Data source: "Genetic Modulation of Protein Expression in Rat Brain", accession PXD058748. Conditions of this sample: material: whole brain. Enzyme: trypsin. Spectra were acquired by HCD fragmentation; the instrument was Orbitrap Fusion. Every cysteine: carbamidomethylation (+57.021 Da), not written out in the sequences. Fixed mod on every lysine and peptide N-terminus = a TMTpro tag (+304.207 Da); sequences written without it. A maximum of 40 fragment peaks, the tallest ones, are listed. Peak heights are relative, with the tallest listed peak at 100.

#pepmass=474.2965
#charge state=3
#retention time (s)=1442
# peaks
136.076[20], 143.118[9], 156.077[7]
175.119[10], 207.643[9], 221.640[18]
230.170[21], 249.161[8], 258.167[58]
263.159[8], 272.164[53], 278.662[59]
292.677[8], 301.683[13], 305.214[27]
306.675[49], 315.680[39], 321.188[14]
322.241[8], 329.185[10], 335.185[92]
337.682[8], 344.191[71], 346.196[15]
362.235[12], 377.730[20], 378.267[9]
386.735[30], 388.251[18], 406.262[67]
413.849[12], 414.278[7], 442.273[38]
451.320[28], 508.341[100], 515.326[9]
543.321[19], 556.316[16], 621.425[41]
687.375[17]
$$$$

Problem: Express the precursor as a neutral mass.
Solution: Using (m/z − 1.00728) × 3, the mass is 1419.868 Da.

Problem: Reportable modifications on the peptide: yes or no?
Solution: No.

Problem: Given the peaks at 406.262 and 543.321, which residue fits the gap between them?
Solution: Subtraction gives 137.059, which matches the residue mass of histidine (H) (137.059).

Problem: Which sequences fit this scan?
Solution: THSGILGK
Reliability: confident
Alternatives: none

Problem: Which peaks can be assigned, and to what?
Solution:
b2-H2O²⁺ 263.159
b2²⁺ 272.164
whole tag 305.214
b3-H2O²⁺ 306.675
b3²⁺ 315.680
b4-H2O²⁺ 335.185
b4²⁺ 344.191
a1 378.267
b1 406.262
y1 451.320
y2 508.341
a2 515.326
b2 543.321
y3 621.425
b4 687.375

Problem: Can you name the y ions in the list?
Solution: y1, y2 and y3.

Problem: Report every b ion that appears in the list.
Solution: b1, b2, b3 and b4.